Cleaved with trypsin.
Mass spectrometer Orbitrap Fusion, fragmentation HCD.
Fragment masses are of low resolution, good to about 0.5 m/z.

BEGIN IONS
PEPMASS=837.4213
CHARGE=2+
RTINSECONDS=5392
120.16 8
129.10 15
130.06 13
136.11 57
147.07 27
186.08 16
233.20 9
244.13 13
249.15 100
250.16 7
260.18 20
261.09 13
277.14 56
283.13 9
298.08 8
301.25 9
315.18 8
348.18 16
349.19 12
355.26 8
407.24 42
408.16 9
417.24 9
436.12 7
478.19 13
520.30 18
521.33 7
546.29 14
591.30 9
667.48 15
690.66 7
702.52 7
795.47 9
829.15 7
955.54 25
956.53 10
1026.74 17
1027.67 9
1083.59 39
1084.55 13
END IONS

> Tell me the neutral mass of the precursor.
In daltons, 1672.828, from (m/z − 1.00728) × 2.

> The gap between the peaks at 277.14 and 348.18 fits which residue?
The gap amounts to 71.04; the matching residue is alanine (A) at residue mass 71.04.

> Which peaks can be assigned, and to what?
147.07 is y1 +K, 260.18 is y2 +L, 407.24 is y3 +F, 520.30 is y4 +L, 667.48 is y5 +F, 795.47 is y6 +Q, 955.54 is y7 +C(cam), 478.19 is y7(2+), 1083.59 is y9 +GA, 277.14 is b2 +IY, 348.18 is b3 +A, 591.30 is b5 +NE, 129.10 is y1-H2O, 249.15 is a2, 120.16 is F immonium, 136.11 is Y immonium, 408.16 is y3 13C, 521.33 is y4 13C, 956.53 is y7 13C, 1084.55 is y9 13C

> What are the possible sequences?
IYANEGAC(cam)QFLFLK (0.99)

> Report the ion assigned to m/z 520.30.
mz=520.30; ion=y4; description=the last 4 residues (LFLK), charge 1+

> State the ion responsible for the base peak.
The ion observed at m/z 249.15 is a2. It represents the first 2 residues (IY), charge 1+, minus CO.